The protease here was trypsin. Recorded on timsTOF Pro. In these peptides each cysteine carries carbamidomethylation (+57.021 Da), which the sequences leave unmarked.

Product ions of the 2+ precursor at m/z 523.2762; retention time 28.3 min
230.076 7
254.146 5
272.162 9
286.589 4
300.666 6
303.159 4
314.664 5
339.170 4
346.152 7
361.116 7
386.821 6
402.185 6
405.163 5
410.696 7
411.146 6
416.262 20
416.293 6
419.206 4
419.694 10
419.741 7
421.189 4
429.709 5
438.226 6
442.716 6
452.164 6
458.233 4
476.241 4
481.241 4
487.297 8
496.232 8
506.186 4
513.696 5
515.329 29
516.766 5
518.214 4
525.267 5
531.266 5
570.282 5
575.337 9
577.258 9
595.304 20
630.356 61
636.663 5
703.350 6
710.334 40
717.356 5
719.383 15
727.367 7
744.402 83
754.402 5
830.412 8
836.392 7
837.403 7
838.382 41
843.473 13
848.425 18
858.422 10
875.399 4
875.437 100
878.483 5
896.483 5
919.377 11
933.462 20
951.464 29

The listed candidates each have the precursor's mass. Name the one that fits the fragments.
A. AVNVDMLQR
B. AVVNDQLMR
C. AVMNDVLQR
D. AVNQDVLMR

AVMNDVLQR, choice C. Matched fragment ions of the b and y series: 3 for A, 2 for B, 6 for C and 2 for D.

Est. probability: 0.99
Ion assignments: 875.437 (y7), 744.402 (y6), 630.356 (y5), 515.329 (y4), 416.262 (y3), 858.422 (y7-NH3), 727.367 (y6-NH3), 230.076 (internal ND), 361.116 (internal MND), 438.226 (y7++), 429.709 (y7-NH3++)